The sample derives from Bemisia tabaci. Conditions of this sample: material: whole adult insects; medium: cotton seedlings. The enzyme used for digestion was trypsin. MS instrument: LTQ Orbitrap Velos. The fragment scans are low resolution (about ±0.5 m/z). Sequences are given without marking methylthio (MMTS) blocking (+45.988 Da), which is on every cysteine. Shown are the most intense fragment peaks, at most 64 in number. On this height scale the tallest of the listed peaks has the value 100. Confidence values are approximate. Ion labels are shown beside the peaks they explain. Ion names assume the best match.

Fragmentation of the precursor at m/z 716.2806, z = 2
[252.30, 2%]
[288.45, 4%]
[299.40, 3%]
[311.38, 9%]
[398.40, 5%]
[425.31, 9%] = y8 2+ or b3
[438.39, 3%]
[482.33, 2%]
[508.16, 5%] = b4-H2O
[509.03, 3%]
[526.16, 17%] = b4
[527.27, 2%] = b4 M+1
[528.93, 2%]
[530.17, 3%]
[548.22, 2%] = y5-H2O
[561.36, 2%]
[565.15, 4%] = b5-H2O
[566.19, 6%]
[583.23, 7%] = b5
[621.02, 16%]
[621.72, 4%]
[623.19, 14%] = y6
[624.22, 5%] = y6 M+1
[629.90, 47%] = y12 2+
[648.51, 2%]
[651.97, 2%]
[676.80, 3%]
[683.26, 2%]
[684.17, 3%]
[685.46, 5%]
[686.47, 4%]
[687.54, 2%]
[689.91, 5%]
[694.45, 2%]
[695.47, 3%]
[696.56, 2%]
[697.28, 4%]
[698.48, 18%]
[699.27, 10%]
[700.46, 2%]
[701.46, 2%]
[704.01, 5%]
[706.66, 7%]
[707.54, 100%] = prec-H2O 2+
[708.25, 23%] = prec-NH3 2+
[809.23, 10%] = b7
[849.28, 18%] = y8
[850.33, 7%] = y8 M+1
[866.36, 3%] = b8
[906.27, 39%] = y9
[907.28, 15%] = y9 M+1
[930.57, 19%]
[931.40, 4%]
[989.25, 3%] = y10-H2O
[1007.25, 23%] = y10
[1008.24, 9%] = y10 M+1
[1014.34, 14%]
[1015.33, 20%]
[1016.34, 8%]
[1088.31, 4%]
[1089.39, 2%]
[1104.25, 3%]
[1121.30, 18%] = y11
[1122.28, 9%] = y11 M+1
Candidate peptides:
* [+42.0106]-MHNTGPEGGANCR (prob. 0.99)
Calculated monoisotopic mass: 1430.5489 Da; Mass error: -1.6 ppm; Intensity explained: 64%; Bond coverage: 7 of 12; Measured neutral mass: 1430.547 Da